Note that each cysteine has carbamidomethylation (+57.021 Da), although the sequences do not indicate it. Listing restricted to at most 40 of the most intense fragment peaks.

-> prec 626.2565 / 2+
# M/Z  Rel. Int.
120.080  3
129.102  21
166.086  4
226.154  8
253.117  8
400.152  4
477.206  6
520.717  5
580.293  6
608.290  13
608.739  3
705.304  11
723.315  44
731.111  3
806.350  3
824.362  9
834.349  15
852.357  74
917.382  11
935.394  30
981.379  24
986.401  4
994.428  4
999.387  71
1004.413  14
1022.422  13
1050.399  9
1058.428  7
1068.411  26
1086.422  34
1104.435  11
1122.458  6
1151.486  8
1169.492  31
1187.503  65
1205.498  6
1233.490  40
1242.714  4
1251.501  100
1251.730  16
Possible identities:
1) EARNHDEM[Oxidation]SF, high, 99%
Calculated monoisotopic mass: 1250.4986 Da; Intensity explained: 65%; Backbone bonds with an ion: 6 of 9; Neutral mass: 1250.498 Da; Order taken from the database: A2-H5
Labelled peaks:
m/z 166.086: y1
m/z 253.117: y2
m/z 400.152: y3
m/z 1122.458: y9
m/z 608.290: b5
m/z 723.315: b6
m/z 852.357: b7
m/z 999.387: b8
m/z 1086.422: b9
m/z 705.304: b6-H2O
m/z 834.349: b7-H2O
m/z 935.394: b8-CH4SO
m/z 981.379: b8-H2O
m/z 1022.422: b9-CH4SO
m/z 1068.411: b9-H2O
m/z 580.293: a5
m/z 824.362: a7
m/z 1058.428: a9
m/z 1251.501: p
m/z 120.080: imm. F

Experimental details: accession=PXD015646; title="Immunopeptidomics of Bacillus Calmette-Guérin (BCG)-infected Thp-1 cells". Conditions of this sample: organism: Homo sapiens infected with Mycobacterium bovis BCG; strain: THP-1; material: macrophage-like cells (PMA-differentiated); treatment: infection with BCG-GFP; extract: HLA class I-bound peptides (W6/32 immunoprecipitation); fraction: pooled even HPLC fractions. The peptides were analyzed without enzymatic digestion. For these measurements the instrument was Orbitrap Fusion Lumos.